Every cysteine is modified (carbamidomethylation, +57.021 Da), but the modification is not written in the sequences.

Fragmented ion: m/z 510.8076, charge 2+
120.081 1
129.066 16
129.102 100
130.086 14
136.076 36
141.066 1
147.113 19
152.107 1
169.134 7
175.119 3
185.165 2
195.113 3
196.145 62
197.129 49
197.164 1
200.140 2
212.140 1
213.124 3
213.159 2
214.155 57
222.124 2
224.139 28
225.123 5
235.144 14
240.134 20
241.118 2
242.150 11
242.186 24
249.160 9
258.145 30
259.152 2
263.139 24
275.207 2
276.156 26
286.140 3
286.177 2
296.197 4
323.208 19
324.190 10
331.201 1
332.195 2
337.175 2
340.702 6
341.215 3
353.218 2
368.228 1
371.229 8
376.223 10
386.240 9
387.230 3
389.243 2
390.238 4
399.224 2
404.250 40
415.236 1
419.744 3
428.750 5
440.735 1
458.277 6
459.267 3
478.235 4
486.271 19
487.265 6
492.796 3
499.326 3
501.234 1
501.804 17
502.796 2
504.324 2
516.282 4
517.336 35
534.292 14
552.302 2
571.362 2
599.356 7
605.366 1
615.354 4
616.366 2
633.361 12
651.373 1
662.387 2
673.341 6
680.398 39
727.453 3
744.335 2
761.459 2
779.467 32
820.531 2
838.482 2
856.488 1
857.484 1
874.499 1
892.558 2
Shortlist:
1) QIVYLKEK - 99%
Mods: none; Molecular formula: C48H81N11O13; Calculated monoisotopic mass: 1019.6015 Da; Mass error: -0.9 ppm; Intensity explained: 71%; Observed mass: 1019.601 Da
Peak assignments: 129.102 y1-H2O; 130.086 y1-NH3; 136.076 immonium Y; 147.113 y1; 185.165 internal IV-CO; 213.159 internal IV; 214.155 a2; 224.139 b2-H2O; 225.123 b2-NH3; 235.144 internal VY-CO; 242.150 b2; 242.186 internal LK; 258.145 y2-H2O; 263.139 internal VY; 276.156 y2; 323.208 b3-H2O; 324.190 b3-NH3; 340.702 y5 2+; 341.215 b3; 353.218 internal LKE-H2O; 371.229 internal LKE; 376.223 internal IVY; 386.240 y3-H2O; 390.238 y6 2+; 404.250 y3; 428.750 b7-H2O 2+; 486.271 b4-H2O; 499.326 y4-H2O; 501.804 prec-H2O 2+; 517.336 y4; 534.292 internal YLKE; 599.356 b5-H2O; 662.387 y5-H2O; 680.398 y5; 727.453 b6-H2O; 761.459 y6-H2O; 779.467 y6; 856.488 b7-H2O; 857.484 b7-NH3; 874.499 b7; 892.558 y7

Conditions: Sample details: run type: standard. Fragmentation used: HCD. Sample: chemically synthesised peptides.